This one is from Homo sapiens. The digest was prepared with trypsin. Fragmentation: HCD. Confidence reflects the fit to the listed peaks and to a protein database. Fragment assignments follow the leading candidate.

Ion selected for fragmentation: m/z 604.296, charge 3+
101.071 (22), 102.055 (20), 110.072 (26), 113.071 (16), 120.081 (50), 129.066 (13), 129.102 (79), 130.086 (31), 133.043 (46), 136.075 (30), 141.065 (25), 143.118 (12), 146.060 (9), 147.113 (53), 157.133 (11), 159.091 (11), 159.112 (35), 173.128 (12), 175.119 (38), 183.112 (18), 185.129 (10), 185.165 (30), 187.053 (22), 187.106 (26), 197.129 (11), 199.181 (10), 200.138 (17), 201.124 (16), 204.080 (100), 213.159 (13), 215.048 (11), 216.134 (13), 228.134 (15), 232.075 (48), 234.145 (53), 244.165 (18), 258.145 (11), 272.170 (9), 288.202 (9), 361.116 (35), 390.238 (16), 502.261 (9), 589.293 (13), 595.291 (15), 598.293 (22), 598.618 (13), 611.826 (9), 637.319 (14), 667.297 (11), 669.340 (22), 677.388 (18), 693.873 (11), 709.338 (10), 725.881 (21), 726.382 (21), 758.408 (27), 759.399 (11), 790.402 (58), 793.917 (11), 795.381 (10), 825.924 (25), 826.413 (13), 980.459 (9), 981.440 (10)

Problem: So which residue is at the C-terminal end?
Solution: Residue: lysine (K).

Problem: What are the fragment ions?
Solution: 147.113 (y1), 234.145 (y2), 390.238 (y4), 677.388 (y7), 611.826 (y11(2+)), 669.340 (y12(2+)), 725.881 (y13(2+)), 790.402 (y14(2+)), 825.924 (y15(2+)), 232.075 (b2), 361.116 (b3), 129.102 (y1-18), 130.086 (y1-17), 216.134 (y2-18), 187.106 (y4-17(2+)), 758.408 (y14-64(2+)), 793.917 (y15-64(2+)), 133.043 (a1), 204.080 (a2), 598.293 (precursor-18(3+)), 598.618 (precursor-17(3+)), 173.128 (int IS-28), 183.112 (int IS-18), 201.124 (int IS), 258.145 (int SLG), 102.055 (imm E), 726.382 (y13(2+)+i)

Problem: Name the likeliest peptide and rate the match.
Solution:
#1 C(cam)AEIDREM(ox)ISSLGVSK | high, 99%